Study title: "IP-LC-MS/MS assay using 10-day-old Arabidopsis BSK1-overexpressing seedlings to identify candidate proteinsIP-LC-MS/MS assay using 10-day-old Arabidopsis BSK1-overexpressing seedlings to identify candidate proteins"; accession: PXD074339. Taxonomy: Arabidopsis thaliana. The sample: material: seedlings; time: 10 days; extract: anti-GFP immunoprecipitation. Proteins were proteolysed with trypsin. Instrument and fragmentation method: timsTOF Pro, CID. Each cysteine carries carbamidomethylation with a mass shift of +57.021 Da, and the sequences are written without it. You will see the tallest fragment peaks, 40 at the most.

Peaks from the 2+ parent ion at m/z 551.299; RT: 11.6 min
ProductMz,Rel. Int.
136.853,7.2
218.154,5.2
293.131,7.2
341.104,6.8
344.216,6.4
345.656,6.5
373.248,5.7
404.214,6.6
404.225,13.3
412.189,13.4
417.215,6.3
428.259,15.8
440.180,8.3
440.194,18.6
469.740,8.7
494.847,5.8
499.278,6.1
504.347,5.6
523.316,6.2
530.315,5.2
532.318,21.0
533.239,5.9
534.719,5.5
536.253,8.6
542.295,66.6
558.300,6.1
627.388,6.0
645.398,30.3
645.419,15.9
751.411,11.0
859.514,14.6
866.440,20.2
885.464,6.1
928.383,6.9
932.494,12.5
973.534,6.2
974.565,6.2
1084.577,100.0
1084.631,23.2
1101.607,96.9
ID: QNDVLKADAK, probability 99%
Mods: none
Elemental formula: C46H80N14O17
Theoretical neutral mass: 1100.5826 Da
Matched intensity: 31%
Bonds covered: 5 of 9
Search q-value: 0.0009
Residues whose order the peaks leave open: N2-V4, A7-D8, A9-K10
Ion assignments:
218.15  y2
341.10  b3-NH3
404.21  y4
440.18  b4-NH3
469.74  b9-NH3++
532.32  y5
542.30  p-H2O++
627.39  y6-H2O
645.40  y6
751.41  b7-H2O
866.44  b8-H2O
973.53  y9